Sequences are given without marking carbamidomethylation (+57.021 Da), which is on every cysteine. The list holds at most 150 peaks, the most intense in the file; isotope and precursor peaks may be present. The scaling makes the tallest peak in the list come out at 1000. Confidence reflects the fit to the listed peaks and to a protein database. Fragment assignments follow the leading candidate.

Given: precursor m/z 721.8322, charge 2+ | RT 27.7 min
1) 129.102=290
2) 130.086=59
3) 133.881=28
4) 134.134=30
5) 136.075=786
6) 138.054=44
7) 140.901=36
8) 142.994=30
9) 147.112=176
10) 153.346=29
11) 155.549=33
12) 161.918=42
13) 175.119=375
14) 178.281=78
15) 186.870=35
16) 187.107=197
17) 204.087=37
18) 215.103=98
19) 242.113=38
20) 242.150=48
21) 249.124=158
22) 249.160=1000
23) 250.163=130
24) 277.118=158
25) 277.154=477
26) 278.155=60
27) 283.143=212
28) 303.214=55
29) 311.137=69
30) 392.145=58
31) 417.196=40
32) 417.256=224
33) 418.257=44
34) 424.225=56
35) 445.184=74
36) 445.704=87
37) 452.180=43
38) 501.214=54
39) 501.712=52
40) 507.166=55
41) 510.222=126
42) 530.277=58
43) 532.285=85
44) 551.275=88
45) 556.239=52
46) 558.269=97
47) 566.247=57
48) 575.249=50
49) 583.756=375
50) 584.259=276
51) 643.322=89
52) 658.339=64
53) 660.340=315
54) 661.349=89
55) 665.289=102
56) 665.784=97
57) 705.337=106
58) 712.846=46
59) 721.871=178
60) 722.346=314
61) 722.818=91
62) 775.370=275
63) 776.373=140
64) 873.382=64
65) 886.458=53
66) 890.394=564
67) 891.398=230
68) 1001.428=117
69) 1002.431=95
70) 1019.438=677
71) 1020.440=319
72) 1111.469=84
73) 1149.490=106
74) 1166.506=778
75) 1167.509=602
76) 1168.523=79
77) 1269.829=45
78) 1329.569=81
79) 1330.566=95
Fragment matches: 175.119 (y_1), 303.214 (y_2), 417.256 (y_3), 532.285 (y_4), 660.340 (y_5), 775.370 (y_6), 890.394 (y_7), 445.704 (y_7++), 1019.438 (y_8), 510.222 (y_8++), 1166.506 (y_9), 583.756 (y_9++), 1329.569 (y_10), 665.289 (y_10++), 277.154 (b_2), 424.225 (b_3), 643.322 (y_5-NH3), 1001.428 (y_8-H2O), 501.214 (y_8-H2O++), 1149.490 (y_9-NH3), 575.249 (y_9-NH3++), 249.160 (a_2), 249.124 (int. FE-CO), 277.118 (int. FE), 283.143 (int. YF-CO), 311.137 (int. YF), 392.145 (int. FED), 136.075 (imm(Y)), 250.163 (a_2 iso1), 278.155 (b_2 iso1), 418.257 (y_3 iso1), 501.712 (y_8-H2O++ iso1), 584.259 (y_9++ iso1), 661.349 (y_5 iso1), 776.373 (y_6 iso1), 891.398 (y_7 iso1), 1002.431 (y_8-H2O iso1), 1020.440 (y_8 iso1), 1167.509 (y_9 iso1), 1168.523 (y_9 iso2), 1330.566 (y_10 iso1)
Best match: LYFEDDQDNKR
P(correct): 0.99
Error: +1.7 ppm | Explained intensity: 76% | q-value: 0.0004 | Residues the ladder does not order: none

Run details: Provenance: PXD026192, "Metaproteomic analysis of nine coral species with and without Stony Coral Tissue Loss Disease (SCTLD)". Sample conditions: organism: Meandrina meandrites; material: coral nubbin (tissue with skeleton). Cleaved with trypsin. Instrument = Orbitrap Fusion Lumos.